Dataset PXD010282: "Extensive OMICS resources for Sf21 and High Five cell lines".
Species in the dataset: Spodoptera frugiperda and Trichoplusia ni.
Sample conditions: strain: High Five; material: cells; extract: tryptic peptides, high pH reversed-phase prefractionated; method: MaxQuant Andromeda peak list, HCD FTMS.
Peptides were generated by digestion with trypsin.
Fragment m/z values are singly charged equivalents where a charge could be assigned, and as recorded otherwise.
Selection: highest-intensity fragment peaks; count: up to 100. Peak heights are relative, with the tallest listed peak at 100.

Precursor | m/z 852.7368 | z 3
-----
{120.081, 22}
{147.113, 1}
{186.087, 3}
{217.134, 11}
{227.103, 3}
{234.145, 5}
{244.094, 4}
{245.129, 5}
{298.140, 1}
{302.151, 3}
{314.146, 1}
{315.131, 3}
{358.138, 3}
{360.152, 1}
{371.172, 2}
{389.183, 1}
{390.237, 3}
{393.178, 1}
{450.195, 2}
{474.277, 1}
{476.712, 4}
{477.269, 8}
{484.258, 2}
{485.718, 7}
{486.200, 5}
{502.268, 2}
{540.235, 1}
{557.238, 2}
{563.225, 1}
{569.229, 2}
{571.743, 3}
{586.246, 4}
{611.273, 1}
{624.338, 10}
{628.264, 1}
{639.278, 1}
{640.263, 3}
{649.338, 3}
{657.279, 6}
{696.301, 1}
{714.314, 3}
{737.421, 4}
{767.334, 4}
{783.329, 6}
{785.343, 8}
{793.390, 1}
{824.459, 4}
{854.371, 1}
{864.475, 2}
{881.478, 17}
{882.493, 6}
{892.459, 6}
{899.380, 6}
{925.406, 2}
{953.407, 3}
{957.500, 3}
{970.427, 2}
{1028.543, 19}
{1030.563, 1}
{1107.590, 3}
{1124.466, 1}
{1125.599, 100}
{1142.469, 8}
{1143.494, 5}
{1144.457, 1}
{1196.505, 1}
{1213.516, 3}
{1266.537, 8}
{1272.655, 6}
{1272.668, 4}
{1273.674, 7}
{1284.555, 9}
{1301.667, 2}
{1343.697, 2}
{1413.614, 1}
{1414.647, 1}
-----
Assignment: QGSSPEAGANAGDAAFPFGSLFSGVSK
Confidence: 99%
Mass error: -1.7 ppm
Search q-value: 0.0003
Taxon: Trichoplusia ni
Precursor neutral mass: 2555.189 Da
Order not fixed by the main ion series: Q1-G2, P5-E6, G12-D13, G24-V25
Peaks accounted for: y1 (147.113), y2 (234.145), y4 (390.237), y5 (477.269), y6 (624.338), y7 (737.421), y8 (824.459), y9 (881.478), y10 (1028.543), y11 (1125.599), y12 (1272.668), y13 (1343.697), b2 (186.087), b4 (360.152), b6 (586.246), b7 (657.279), b8 (714.314), b9 (785.343), b10 (899.380), b11 (970.427), b13 (1142.469), b14 (1213.516), b15 (1284.555), y11-H2O (1107.590), b6-NH3 (569.229), b7-H2O (639.278), b7-NH3 (640.263), b8-H2O (696.301), b9-H2O (767.334), b11-NH3 (953.407), b13-H2O (1124.466), b14-NH3 (1196.505), b15-H2O (1266.537), b16-H2O (1413.614), a3 (245.129), internal PE (227.103), internal AGD (244.094), internal PEA (298.140), internal PFG (302.151), internal AGAN (314.146), internal AGDA (315.131), internal NAGD (358.138), internal PFGS (389.183), internal PFGSL (502.268), internal PFGSLF (649.338), imm(F) (120.081)